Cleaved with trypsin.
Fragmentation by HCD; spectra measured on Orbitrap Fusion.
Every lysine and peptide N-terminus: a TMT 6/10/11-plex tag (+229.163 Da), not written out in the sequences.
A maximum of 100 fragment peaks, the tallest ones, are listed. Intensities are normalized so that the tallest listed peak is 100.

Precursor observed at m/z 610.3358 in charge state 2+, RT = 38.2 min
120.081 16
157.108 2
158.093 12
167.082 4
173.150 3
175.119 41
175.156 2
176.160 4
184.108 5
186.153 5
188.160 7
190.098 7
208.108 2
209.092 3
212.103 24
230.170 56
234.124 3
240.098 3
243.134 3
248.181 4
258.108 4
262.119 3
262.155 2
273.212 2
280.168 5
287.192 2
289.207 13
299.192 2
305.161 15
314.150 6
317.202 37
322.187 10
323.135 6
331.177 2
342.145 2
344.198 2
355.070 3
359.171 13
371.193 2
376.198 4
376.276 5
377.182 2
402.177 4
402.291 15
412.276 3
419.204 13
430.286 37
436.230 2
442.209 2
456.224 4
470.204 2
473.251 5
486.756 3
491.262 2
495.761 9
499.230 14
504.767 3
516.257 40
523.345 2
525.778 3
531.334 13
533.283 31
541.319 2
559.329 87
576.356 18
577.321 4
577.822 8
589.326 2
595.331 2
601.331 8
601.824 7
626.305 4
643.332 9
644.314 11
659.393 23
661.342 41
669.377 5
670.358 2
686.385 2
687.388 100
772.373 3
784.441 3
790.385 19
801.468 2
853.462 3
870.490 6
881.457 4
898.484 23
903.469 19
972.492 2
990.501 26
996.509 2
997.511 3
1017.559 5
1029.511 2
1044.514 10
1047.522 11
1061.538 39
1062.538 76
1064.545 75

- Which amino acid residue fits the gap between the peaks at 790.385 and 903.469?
  Taking the difference yields 113.084, in agreement with leucine or isoleucine (L/I), residue mass 113.084.

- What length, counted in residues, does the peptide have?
  Number of residues: 8.

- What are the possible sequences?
  SIEQPNFR
Confidence: almost certain, 99%

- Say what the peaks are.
  - y_1+, 175.119
- y_2+, 322.187
- y_3+, 436.230
- y_4+, 533.283
- y_5+, 661.342
- y_5++, 331.177
- y_6+, 790.385
- y_7+, 903.469
- b_1+, 317.202
- b_2+, 430.286
- b_3+, 559.329
- b_4+, 687.388
- b_5+, 784.441
- b_6+, 898.484
- y_1-H2O+, 157.108
- y_1-NH3+, 158.093
- y_2-NH3+, 305.161
- y_3-NH3+, 419.204
- y_4-NH3+, 516.257
- y_5-NH3+, 644.314
- y_6-H2O+, 772.373
- b_2-H2O+, 412.276
- b_3-H2O+, 541.319
- b_4-H2O+, 669.377
- b_4-NH3+, 670.358
- b_6-NH3+, 881.457
- a_1+, 289.207
- a_2+, 402.291
- a_3+, 531.334
- a_4+, 659.393
- a_6+, 870.490
- precursor-H2O++, 601.331
- precursor-NH3++, 601.824
- internal-PN-CO, 184.108
- internal-PN, 212.103
- internal-NF-CO, 234.124
- internal-EQ-H2O, 240.098
- internal-IE, 243.134
- internal-EQ, 258.108
- internal-NF, 262.119
- internal-PNF, 359.171
- internal-IEQ, 371.193
- immonium F, 120.081
- intact tag, 230.170

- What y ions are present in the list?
  y1, y2, y3, y4, y5, y6 and y7.

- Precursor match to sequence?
  Since the calculated m/z is 610.3353, the error works out to +0.9 ppm.

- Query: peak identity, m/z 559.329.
  m/z 559.329, ion b_3+, the first 3 residues (SIE), charge 1+.